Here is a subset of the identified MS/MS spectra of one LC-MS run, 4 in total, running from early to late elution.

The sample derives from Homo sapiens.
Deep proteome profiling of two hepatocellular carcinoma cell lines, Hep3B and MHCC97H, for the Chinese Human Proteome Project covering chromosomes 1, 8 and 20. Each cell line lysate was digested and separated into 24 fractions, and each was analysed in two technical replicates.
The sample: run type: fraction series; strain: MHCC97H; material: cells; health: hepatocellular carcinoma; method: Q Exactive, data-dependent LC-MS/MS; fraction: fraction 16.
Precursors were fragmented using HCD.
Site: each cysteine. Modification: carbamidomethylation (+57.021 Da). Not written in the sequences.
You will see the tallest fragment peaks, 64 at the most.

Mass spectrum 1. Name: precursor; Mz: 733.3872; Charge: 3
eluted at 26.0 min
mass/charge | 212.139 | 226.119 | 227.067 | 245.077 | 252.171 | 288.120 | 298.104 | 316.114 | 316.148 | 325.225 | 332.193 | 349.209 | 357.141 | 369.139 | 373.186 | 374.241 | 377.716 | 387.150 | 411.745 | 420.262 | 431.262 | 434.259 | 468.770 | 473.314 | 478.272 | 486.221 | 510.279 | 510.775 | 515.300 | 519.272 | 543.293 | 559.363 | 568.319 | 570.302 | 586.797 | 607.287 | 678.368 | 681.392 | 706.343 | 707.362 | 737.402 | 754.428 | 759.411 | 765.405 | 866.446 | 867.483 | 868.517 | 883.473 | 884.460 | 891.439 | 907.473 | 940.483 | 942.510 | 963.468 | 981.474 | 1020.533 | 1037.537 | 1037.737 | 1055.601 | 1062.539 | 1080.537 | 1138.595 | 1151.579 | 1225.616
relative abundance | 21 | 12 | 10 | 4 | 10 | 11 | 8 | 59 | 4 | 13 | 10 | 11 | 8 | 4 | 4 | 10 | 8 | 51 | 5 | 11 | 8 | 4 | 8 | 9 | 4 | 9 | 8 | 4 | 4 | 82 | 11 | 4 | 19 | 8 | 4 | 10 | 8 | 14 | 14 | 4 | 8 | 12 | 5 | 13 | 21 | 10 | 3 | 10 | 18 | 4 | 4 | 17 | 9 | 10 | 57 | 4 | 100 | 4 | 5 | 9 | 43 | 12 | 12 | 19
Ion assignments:
mz,ion
316.148,int. SDL
332.193,y3
357.141,int. PGSD
373.186,int. PQF
431.262,y4
510.279,b4-18
519.272,y10^2
543.293,int. PQFGI
568.319,y5
607.287,int. PGSDLH
866.446,y8-17
883.473,y8
884.460,y17^2
940.483,y9
1037.537,y10
1138.595,y11
1225.616,y12
Match: (+42.01)-M(+15.99)KLPQFGISTPGSDLHVNAK, 0.90

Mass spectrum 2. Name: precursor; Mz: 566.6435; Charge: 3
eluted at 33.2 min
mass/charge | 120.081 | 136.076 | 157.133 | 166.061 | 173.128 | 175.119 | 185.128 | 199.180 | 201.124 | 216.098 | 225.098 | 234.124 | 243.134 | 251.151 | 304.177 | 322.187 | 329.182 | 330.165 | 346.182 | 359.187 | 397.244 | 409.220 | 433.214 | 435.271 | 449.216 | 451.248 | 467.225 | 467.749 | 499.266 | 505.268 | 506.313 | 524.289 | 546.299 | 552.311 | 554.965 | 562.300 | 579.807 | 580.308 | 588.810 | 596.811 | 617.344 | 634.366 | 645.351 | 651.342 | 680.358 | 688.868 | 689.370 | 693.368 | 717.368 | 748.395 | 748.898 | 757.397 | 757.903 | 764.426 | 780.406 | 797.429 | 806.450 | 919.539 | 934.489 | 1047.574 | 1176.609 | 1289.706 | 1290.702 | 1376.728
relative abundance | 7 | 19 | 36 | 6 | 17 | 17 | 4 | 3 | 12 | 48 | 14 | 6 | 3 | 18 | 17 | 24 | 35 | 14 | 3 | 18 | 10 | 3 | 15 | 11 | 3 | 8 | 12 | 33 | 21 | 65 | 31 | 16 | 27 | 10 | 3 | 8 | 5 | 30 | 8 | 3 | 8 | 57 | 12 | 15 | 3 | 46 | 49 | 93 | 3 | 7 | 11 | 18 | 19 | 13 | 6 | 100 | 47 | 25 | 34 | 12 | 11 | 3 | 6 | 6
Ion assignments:
mz,ion
120.081,F immonium
136.076,Y immonium
157.133,a2
173.128,int. SL-28
175.119,y1
185.128,b2
201.124,int. SL
225.098,int. HS
243.134,int. LE
251.151,int. LH
304.177,b3-18
322.187,b3
330.165,int. SLE
409.220,b4
435.271,y3
451.248,b8^2
467.225,int. HSLE
467.749,y7^2
505.268,y12^3
506.313,y4
524.289,y8^2
579.807,y9-18^2
588.810,y9^2
596.811,b10^2
617.344,y5-17
634.366,y5
645.351,y10^2
651.342,b6
680.358,y11-17^2
688.868,y11^2
689.370,y11^2 M+1
748.395,y12-18^2
748.898,y12-18^2 M+1
757.397,y12^2
757.903,y12^2 M+1
764.426,b7
780.406,y6-17
797.429,y6
934.489,y7
1047.574,y8
1176.609,y9
1289.706,y10
1376.728,y11
Match: ALHSLELHYQAFLR, 0.99

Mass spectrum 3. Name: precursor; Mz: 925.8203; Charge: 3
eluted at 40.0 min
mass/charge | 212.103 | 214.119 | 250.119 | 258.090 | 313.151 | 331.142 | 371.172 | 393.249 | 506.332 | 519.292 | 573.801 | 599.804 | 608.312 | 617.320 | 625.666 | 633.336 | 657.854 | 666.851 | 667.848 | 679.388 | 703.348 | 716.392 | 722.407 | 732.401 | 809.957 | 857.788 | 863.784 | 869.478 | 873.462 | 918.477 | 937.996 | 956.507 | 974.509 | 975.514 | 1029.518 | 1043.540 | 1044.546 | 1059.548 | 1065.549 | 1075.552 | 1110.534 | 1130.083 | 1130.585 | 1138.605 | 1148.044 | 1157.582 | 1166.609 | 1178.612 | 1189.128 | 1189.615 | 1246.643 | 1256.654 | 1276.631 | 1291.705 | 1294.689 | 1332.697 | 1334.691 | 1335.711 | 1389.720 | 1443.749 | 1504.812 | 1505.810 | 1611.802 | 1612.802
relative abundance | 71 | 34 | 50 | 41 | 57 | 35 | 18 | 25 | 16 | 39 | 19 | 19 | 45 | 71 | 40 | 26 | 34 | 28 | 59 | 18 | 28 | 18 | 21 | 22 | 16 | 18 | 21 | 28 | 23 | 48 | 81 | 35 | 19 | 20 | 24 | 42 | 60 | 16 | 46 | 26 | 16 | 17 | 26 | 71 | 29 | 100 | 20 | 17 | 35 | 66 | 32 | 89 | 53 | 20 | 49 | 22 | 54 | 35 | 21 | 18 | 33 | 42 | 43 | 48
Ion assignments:
mz,ion
313.151,int. PNT
393.249,y3
506.332,y4
657.854,b12-18^2
666.851,b12^2
679.388,int. PNTPLR
722.407,y6
869.478,y7
956.507,y8
1043.540,y9
1044.546,y9 M+1
1059.548,b10-17
1130.083,y20-17^2
1130.585,y20-17^2 M+1
1138.605,y20^2
1157.582,y10
1189.128,y21^2
1256.654,y11
1294.689,y23^2
1332.697,b12
Match: SVPNTPLRPNQQSVVNSSFSELFVK picked at isotope +1, 0.90

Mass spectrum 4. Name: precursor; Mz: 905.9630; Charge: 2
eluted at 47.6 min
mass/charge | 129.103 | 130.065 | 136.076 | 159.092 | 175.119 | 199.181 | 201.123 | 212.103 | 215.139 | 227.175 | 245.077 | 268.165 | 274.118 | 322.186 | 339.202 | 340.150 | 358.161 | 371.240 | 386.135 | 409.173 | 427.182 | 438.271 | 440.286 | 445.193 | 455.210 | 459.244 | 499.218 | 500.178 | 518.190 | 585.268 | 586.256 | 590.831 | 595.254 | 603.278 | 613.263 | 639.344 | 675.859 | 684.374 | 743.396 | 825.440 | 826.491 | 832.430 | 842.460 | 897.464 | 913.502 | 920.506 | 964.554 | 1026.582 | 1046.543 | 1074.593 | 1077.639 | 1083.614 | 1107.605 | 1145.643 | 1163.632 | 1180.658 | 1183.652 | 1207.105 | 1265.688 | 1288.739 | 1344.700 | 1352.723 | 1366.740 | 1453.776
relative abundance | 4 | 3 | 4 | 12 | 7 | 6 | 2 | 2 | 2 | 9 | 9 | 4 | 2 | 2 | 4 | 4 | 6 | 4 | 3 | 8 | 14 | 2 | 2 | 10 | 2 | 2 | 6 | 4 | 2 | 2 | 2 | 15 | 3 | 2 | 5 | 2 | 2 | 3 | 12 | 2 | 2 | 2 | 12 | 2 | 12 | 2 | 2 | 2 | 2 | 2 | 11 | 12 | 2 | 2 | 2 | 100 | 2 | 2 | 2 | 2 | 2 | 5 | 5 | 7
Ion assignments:
mz,ion
159.092,W immonium
175.119,y1
201.123,int. LS
245.077,b2
268.165,int. PGL
274.118,int. SW
339.202,int. PGLA
340.150,b3-18
358.161,b3
427.182,b4-18
438.271,int. PGLAV
445.193,b4
459.244,y3
590.831,y11^2
613.263,b5-18
743.396,y6
825.440,y7-17
842.460,y7
913.502,y8
1026.582,y9
1083.614,y10
1163.632,y11-17
1180.658,y11
1366.740,y12
1453.776,y13
Match: EDLSWPGLAVGNLFHR, 0.99